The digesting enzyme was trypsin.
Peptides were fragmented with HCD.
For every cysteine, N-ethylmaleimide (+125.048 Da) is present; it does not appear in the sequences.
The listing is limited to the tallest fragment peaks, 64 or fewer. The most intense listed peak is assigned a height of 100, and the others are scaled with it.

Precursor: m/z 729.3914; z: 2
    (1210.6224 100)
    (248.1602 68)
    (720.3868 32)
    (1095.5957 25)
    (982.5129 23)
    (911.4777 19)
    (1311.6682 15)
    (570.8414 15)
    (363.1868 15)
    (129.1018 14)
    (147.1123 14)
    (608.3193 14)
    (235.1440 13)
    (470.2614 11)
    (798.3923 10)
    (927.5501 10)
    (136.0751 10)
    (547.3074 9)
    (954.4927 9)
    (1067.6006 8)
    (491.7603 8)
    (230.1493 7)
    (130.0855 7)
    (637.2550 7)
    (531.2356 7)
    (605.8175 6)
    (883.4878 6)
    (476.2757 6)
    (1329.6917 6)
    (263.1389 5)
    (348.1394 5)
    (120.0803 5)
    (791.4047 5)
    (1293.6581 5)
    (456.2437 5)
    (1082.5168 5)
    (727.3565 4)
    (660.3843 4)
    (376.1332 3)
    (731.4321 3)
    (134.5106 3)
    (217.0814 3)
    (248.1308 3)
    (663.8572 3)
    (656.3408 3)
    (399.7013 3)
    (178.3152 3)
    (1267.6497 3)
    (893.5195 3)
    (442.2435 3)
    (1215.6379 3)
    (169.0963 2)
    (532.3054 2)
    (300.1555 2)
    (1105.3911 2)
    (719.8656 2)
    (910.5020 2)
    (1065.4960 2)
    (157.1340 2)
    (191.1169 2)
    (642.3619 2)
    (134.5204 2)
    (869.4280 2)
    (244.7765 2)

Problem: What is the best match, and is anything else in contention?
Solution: MGEGRPVAIALDTK
ID confidence: confident, 99%
Runners-up: none close

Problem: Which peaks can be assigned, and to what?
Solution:
* 129.10 = y1-H2O
* 130.09 = y1-NH3
* 147.11 = y1
* 217.08 = int(DT)
* 230.15 = y2-H2O
* 248.16 = y2
* 300.16 = int(ALD)
* 363.19 = y3
* 399.70 = b8++
* 456.24 = b9++
* 476.28 = y4
* 491.76 = b10++
* 531.24 = b5
* 547.31 = y5
* 570.84 = y11++
* 605.82 = b12++
* 656.34 = b13++
* 660.38 = y6
* 720.39 = precursor-H2O++
* 727.36 = b7
* 731.43 = y7
* 798.39 = b8
* 911.48 = b9
* 927.55 = y9
* 982.51 = b10
* 1067.60 = a11
* 1095.60 = b11
* 1210.62 = b12
* 1293.66 = b13-H2O
* 1311.67 = b13